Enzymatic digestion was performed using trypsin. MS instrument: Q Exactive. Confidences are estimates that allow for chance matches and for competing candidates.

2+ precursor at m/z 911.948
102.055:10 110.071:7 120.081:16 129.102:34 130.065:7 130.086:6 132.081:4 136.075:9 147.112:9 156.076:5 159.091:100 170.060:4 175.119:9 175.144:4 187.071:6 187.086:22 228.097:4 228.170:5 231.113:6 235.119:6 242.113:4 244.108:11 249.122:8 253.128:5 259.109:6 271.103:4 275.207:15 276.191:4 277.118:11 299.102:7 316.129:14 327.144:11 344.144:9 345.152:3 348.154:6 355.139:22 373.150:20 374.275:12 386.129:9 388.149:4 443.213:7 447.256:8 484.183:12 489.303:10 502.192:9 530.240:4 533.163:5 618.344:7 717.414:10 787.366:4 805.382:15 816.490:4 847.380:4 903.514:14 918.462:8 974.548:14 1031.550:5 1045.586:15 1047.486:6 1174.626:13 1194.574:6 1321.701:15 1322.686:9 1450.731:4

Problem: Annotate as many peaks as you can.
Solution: 147.112 [y1 +K] | 275.207 [y2 +K] | 374.275 [y3 +V] | 489.303 [y4 +D] | 618.344 [y5 +E] | 717.414 [y6 +V] | 816.490 [y7 +V] | 903.514 [y8 +S] | 974.548 [y9 +A] | 1045.586 [y10 +A] | 1174.626 [y11 +E] | 1321.701 [y12 +F] | 1450.731 [y13 +E] | 187.071 [b2 +EG] | 373.150 [b3 +W] | 502.192 [b4 +E] | 129.102 [y1-H2O] | 130.086 [y1-NH3] | 355.139 [b3-H2O] | 484.183 [b4-H2O] | 102.055 [a1] | 345.152 [a3] | 228.170 [internal VK] | 244.108 [internal GW] | 249.122 [internal EF-CO] | 259.109 [internal EF-H2O] | 277.118 [internal EF] | 316.129 [internal WE] | 344.144 [internal VED] | 348.154 [internal FEA] | 443.213 [internal VVED] | 120.081 [imm F] | 159.091 [imm W]

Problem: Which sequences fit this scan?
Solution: EGWEFEAASVVEDVKK
Match confidence: 99%
Other candidates: none

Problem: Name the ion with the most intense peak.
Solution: Identity of m/z 159.091: imm W - the immonium ion of tryptophan.

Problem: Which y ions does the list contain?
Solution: y1, y2, y3, y4, y5, y6, y7, y8, y9, y10, y11, y12 and y13.